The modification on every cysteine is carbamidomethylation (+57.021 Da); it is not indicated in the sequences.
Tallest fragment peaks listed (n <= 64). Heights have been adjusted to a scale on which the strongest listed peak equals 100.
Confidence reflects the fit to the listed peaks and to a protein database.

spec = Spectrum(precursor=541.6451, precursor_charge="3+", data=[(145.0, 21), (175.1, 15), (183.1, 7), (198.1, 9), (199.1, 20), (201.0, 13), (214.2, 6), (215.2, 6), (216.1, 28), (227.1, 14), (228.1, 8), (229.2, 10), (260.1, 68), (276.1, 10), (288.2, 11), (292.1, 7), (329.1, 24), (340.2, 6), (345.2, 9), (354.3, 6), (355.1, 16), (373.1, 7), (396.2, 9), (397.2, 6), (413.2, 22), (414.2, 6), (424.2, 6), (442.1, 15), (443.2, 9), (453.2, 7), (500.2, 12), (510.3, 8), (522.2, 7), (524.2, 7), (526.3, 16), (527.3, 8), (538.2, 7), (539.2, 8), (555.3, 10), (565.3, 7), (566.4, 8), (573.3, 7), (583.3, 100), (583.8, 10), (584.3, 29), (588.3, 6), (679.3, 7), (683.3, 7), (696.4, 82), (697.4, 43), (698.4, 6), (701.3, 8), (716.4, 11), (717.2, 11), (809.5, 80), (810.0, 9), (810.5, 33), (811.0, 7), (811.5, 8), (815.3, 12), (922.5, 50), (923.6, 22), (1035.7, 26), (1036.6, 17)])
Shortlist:
1. SGDLSQLLLLGIHTR 0.99
Theoretical neutral mass: 1621.9152 Da; Precursor mass error: -1.0 ppm; Share of listed intensity explained: 64%; Bond coverage: 12 of 14; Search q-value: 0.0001; Protein: Bifunctional protein PyrR (pyrR, Q114G0); Protein positions: 28-42; Organism: Trichodesmium erythraeum; Measured neutral mass: 1621.913 Da; Stretches of unproven order: S1-G2, S5-Q6
Fragment matches: 145.0 [b2+]; 175.1 [y1+]; 260.1 [b3+]; 276.1 [y2+]; 292.1 [y5++]; 345.2 [a4+]; 355.1 [b4-H2O+]; 373.1 [b4+]; 396.2 [y3-NH3+ or y7-H2O++]; 413.2 [y3+]; 414.2 [y3+ isotope]; 442.1 [b5-H2O+]; 526.3 [y4+]; 565.3 [y5-H2O+]; 566.4 [y5-NH3+]; 573.3 [y10-H2O++]; 583.3 [y5+]; 588.3 [b6+]; 679.3 [y6-NH3+]; 683.3 [b7-H2O+]; 696.4 [y6+]; 697.4 [y6+ isotope]; 701.3 [b7+]; 716.4 [b14-NH3++ or b14-H2O++]; 809.5 [y7+]; 922.5 [y8+]; 923.6 [y8+ isotope]; 1035.7 [y9+]; 1036.6 [y9+ isotope]

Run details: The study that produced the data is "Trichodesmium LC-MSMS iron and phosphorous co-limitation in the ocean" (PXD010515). Organism: Trichodesmium erythraeum IMS101. Sample conditions: strain: IMS101. Digest: trypsin. Run on Orbitrap Fusion. Fragment masses are of low resolution, good to about 0.5 m/z.